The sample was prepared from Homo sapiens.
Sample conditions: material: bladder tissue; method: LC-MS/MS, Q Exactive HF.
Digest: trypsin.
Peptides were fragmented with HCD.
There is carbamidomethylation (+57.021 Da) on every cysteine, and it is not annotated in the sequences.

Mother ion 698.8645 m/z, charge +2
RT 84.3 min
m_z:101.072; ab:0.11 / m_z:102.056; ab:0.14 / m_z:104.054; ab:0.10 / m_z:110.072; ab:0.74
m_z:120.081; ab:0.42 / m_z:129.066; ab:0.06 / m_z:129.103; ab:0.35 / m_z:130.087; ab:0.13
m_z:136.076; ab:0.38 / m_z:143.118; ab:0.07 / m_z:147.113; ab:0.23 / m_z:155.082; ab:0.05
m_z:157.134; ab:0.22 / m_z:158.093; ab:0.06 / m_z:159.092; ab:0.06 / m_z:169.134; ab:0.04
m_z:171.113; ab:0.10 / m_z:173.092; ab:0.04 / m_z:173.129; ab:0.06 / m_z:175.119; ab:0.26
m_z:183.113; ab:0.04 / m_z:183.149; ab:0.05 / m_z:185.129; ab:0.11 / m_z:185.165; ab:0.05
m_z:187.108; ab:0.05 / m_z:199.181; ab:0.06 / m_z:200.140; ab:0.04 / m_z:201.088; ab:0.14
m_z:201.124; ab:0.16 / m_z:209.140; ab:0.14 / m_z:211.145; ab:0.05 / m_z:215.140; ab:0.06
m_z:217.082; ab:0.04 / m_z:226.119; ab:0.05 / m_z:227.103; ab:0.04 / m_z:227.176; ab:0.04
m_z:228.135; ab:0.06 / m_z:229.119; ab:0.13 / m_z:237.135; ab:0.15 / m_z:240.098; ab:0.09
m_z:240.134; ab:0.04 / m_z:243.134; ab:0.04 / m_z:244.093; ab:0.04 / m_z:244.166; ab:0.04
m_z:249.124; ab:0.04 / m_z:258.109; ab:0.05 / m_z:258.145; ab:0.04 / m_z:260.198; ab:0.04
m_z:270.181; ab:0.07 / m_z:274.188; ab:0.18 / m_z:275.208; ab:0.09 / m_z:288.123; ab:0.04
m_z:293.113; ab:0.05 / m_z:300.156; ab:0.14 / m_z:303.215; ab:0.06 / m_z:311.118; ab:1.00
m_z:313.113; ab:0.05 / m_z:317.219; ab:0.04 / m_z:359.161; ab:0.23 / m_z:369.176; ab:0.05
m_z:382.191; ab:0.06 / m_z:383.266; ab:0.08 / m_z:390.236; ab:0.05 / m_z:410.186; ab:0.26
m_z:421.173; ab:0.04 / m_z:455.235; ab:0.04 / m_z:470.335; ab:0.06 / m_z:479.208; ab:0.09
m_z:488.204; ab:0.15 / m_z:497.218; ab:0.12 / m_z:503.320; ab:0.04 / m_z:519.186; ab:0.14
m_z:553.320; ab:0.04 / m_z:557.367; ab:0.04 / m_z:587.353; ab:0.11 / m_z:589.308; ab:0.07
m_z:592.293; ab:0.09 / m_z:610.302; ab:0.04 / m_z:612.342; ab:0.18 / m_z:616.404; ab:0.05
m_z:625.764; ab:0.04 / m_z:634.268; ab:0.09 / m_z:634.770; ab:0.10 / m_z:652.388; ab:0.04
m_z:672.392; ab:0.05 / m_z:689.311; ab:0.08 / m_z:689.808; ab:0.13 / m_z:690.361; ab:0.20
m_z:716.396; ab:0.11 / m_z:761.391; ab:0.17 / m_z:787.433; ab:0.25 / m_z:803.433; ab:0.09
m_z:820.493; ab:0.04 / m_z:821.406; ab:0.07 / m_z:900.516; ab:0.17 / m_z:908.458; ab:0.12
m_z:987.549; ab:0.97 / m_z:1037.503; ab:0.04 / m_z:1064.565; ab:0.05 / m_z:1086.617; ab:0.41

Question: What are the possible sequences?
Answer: [Acetyl]-MHVSLAEALEVR
ID confidence: firm, 99%

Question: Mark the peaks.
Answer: 175.119 -> y1, 274.188 -> y2, 587.353 -> y5, 716.396 -> y6, 787.433 -> y7, 900.516 -> y8, 987.549 -> y9, 1086.617 -> y10, 612.342 -> y11^2, 311.118 -> b2, 410.186 -> b3, 497.218 -> b4, 610.302 -> b5, 158.093 -> y1-NH3, 479.208 -> b4-H2O, 592.293 -> b5-H2O, 382.191 -> a3, 690.361 -> precursor-NH3^2, 157.134 -> int LA-CO, 173.092 -> int AE-CO, 173.129 -> int SL-CO, 183.113 -> int SL-H2O, 185.129 -> int LA, 187.108 -> int VS, 201.088 -> int AE, 201.124 -> int SL, 209.140 -> int HV-CO, 215.140 -> int LE-CO, 229.119 -> int EV, 237.135 -> int HV, 243.134 -> int LE, 102.056 -> immonium E, 104.054 -> immonium M, 110.072 -> immonium H